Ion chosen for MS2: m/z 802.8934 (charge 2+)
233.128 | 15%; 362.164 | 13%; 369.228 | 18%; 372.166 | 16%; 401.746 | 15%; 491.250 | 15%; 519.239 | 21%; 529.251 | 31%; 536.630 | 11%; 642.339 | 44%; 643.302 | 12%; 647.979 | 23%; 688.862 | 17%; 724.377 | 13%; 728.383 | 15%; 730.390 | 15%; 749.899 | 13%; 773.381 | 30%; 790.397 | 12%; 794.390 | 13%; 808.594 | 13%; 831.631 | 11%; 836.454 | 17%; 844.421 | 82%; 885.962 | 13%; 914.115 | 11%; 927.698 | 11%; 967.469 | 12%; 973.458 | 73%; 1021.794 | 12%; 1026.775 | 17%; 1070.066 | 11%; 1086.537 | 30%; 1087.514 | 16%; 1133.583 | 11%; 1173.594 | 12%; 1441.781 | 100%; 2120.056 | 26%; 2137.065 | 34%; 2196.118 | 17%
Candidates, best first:
  IEEFLEAMLC[+57.0215]PPR [99%]
Modified residues: carbamidomethylation on C10; Formula: C71H113N17O21S2; Precursor error: -1.0 ppm; Explained intensity: 40%; Backbone bonds with an ion: 7 of 12; Protein match: Chloride intracellular channel protein 1 (Clic1, Q9Z1Q5); Protein positions: 80-92; Taxon: Mus musculus; Stretches of unproven order: I1-F4, P11-R13
Assigned peaks: 369.23 y3 | 491.25 a4 | 519.24 b4 | 529.25 y4 | 642.34 y5 | 773.38 y6 | 794.39 precursor-17^2 | 844.42 y7 | 973.46 y8 | 1086.54 y9

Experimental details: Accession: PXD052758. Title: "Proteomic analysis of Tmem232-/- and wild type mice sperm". Sample from Mus musculus. Conditions of this sample: material: sperm from caudal epididymis; time: 8 weeks old; multiplexed genotypes: Tmem232 knockout and wild type. For digestion, trypsin was used. Spectrometer: timsTOF Pro. Note that fragments of known charge are reported as if singly charged.